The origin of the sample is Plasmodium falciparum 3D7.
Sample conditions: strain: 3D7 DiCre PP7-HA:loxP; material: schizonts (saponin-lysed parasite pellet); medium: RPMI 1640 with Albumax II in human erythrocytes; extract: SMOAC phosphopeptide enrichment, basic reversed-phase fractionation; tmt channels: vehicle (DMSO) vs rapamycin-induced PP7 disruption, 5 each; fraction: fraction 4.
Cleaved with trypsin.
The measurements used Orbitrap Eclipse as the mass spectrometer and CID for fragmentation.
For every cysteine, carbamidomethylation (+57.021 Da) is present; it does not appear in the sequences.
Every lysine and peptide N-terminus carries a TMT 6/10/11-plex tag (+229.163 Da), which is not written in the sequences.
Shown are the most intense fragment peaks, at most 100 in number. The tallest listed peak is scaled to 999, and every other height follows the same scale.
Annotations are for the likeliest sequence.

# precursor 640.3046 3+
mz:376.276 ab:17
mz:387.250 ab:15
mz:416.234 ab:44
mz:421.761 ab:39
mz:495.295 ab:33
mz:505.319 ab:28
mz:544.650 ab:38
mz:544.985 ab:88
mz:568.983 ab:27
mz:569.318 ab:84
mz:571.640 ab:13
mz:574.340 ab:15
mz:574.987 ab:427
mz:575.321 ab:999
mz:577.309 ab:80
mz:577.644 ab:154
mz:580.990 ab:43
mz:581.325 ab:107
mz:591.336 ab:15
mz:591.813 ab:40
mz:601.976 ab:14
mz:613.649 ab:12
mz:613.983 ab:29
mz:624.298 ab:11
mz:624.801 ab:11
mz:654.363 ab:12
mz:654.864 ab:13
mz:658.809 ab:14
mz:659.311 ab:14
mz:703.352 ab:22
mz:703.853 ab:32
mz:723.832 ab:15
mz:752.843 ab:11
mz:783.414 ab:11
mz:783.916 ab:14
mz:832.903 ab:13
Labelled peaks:
- y1, 376.276
- b3(2+), 387.250
- b2, 416.234
- b4-H3PO4(2+), 421.761
- b5-H3PO4(2+), 495.295
- y2, 505.319
- y3-H3PO4, 574.340
- b6(2+), 624.298
- b6(2+) M+1, 624.801
- b7-H3PO4(2+), 658.809
- b7-H3PO4(2+) M+1, 659.311
- y7-H3PO4(2+), 703.352
- y7-H3PO4(2+) M+1, 703.853
ID: ADKS(+79.97)FCS(+79.97)EK
Chance of being right: 0.99
Formula: C68[13C]12H132N15[15N]3O29P2S
Error: +0.1 ppm
Explained intensity: 12%
Backbone bonds with an ion: 5 of 8
From protein: Uncharacterized protein (PF3D7_0932000, C0H583)
Protein's organism: Plasmodium falciparum
Residues the ladder does not order: A1-D2, S4-C6